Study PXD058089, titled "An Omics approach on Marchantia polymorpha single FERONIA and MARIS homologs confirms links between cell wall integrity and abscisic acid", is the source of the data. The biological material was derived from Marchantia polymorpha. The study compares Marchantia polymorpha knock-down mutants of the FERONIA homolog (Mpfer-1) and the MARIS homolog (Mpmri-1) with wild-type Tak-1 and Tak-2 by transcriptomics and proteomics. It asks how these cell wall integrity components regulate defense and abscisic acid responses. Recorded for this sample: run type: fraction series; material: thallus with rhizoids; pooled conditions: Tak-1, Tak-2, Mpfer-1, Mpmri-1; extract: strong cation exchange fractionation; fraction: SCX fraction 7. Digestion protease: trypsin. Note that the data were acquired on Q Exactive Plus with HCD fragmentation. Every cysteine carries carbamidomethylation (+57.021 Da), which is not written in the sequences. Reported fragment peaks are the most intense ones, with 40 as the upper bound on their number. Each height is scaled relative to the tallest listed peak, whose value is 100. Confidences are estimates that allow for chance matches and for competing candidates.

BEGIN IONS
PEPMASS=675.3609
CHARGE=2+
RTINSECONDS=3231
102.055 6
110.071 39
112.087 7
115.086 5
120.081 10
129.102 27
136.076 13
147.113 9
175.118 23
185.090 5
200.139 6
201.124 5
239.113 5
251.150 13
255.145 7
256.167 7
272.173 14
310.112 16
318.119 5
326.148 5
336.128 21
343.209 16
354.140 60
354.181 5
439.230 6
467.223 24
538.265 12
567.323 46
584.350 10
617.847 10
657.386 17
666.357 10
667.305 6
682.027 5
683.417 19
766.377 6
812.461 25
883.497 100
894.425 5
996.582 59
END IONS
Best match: DTHLAEVQIAPR, confident
Modified residues: none | Elemental formula: C58H96N18O19 | Precursor mass error: -2.0 ppm | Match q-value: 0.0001
Peak annotations:
y1: 175.118
y2: 272.173
y3: 343.209
y5: 584.350
y6: 683.417
y7: 812.461
y8: 883.497
y9: 996.582
y10++: 567.323
y11++: 617.847
b3: 354.140
b4: 467.223
b5: 538.265
b6: 667.305
b7: 766.377
b8: 894.425
y2-NH3: 255.145
b3-H2O: 336.128
a3: 326.148
a4: 439.230
precursor-H2O++: 666.357
TH internal: 239.113
HL internal: 251.150
E immonium: 102.055
H immonium: 110.071
R-NH3 immonium: 112.087